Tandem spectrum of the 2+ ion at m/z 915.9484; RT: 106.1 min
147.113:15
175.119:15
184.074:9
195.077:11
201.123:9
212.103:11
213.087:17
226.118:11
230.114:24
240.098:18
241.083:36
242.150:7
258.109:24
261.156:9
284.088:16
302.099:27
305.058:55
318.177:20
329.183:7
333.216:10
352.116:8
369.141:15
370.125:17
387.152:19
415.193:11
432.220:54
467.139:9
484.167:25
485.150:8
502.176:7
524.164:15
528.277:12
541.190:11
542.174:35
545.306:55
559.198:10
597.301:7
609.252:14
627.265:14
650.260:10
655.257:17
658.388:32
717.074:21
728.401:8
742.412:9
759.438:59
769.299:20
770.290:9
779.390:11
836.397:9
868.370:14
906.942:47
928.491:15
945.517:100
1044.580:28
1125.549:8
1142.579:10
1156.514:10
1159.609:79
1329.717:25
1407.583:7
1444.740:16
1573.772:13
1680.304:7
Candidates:
- QEEDGIDVWTLLNGNK, 99%
Error: +1.5 ppm
Matched intensity: 75%
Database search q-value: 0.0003
From protein: Selenoprotein P (Selenop, P70274)
Protein's organism: Mus musculus
Neutral mass: 1829.882 Da
Order not fixed by the main ion series: Q1-E2
Peak labels: [(147.113, "y1"), (261.156, "y2"), (318.177, "y3"), (432.220, "y4"), (545.306, "y5"), (658.388, "y6"), (759.438, "y7"), (945.517, "y8"), (1044.580, "y9"), (1159.609, "y10"), (1329.717, "y12"), (1444.740, "y13"), (1573.772, "y14"), (258.109, "b2"), (387.152, "b3"), (502.176, "b4"), (559.198, "b5"), (415.193, "y4-NH3"), (528.277, "y5-NH3"), (742.412, "y7-NH3"), (928.491, "y8-NH3"), (1142.579, "y10-NH3"), (240.098, "b2-H2O"), (241.083, "b2-NH3"), (369.141, "b3-H2O"), (370.125, "b3-NH3"), (484.167, "b4-H2O"), (485.150, "b4-NH3"), (541.190, "b5-H2O"), (542.174, "b5-NH3"), (655.257, "b6-NH3"), (769.299, "b7-H2O"), (770.290, "b7-NH3"), (868.370, "b8-H2O"), (230.114, "a2"), (906.942, "prec-H2O++"), (284.088, "internal EDG-H2O"), (302.099, "internal EDG")]

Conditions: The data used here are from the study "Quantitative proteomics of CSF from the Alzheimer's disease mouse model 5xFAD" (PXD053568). The specimen is from Mus musculus. Conditions of this sample: material: cerebrospinal fluid. Proteolysis: trypsin. These are HCD spectra acquired on Q Exactive HF.